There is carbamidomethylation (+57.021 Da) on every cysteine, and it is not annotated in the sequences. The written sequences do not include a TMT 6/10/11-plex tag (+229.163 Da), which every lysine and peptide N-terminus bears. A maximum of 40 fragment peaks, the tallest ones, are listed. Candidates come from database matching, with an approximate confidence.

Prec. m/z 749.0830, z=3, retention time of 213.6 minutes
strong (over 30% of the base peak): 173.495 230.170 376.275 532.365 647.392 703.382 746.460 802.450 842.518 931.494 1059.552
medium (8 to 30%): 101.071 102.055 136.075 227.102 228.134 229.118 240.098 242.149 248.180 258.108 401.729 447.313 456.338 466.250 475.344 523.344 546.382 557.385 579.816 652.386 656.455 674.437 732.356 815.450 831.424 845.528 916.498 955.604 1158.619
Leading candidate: ILTVEGLTEGSTYEFK
Certainty: confident
Alternatives: none found
Calculated mass: 2244.2295 Da; Backbone bonds with an ion: 10 of 15; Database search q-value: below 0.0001; Order not fixed by the main ion series: I1-L2, E5-G6, T8-S11
Annotation:
| m/z | ion |
|---|---|
| 102.055 | Imm-E |
| 136.075 | Imm-Y |
| 230.170 | intact tag |
| 376.275 | y1+ |
| 456.338 | b2+ |
| 523.344 | y2+ |
| 557.385 | b3+ |
| 652.386 | y3+ |
| 656.455 | b4+ |
| 815.450 | y4+ |
| 842.518 | b6+ |
| 916.498 | y5+ |
| 955.604 | b7+ |
Likely co-fragmented peptide: DLNCVPEIADTLGAVAK (3+, m/z 748.75): y2+ 447.313, y3+ 546.382, y5+ 674.437, b4+ 732.356, b5+ 831.424

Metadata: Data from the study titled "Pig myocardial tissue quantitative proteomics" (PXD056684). Sample organism: Sus scrofa domesticus. The sample: strain: Large White; material: myocardial tissue. The digestion used trypsin. Peptides were fragmented with HCD and the spectra were recorded on Orbitrap Fusion.